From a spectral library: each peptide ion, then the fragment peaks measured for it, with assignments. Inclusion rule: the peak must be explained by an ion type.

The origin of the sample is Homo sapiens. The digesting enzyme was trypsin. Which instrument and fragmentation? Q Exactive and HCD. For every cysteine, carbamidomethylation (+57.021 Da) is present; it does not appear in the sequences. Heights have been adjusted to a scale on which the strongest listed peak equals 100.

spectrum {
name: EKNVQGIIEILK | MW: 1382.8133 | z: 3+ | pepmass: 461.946
#1 101.071 50% imm(Q)
#2 102.055 40% a1
#3 129.102 100% y1-H2O
#4 130.086 33% y1-NH3
#5 147.112 64% y1
#6 240.134 33% b2-H2O
#7 242.185 11% y2-H2O
#8 258.144 12% b2
#9 260.196 47% y2
#10 284.196 9% internal-GII
#11 354.178 18% b3-H2O
#12 356.217 36% internal-IIE
#13 373.281 28% y3
#14 413.239 20% internal-GIIE
#15 453.245 28% b4-H2O
#16 470.271 13% internal-KNVQ
#17 484.315 16% y4-H2O
#18 502.322 37% y4
#19 615.407 51% y5
#20 638.324 10% b6-H2O
#21 785.512 25% y7
}
Confidence in the match: confident, 99%

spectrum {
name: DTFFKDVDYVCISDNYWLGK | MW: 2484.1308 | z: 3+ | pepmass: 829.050
#1 186.124 22% y2-H2O
#2 204.134 91% y2
#3 217.082 19% b2
#4 317.108 21% internal-SDN
#5 317.218 66% y3
#6 346.139 34% b3-H2O
#7 364.150 32% b3
#8 464.191 15% internal-NYW
#9 480.170 36% internal-SDNY
#10 493.193 16% internal-DVDY
#11 503.297 53% y4
#12 621.299 21% b5-H2O
#13 754.341 28% b6
#14 780.412 19% y6
#15 853.407 31% b7
#16 895.430 25% y7
#17 968.433 74% b8
#18 982.461 100% y8
#19 1095.553 29% y9
#20 1131.496 33% b9
#21 1255.576 33% y10
}
Confidence in the match: confident, 99%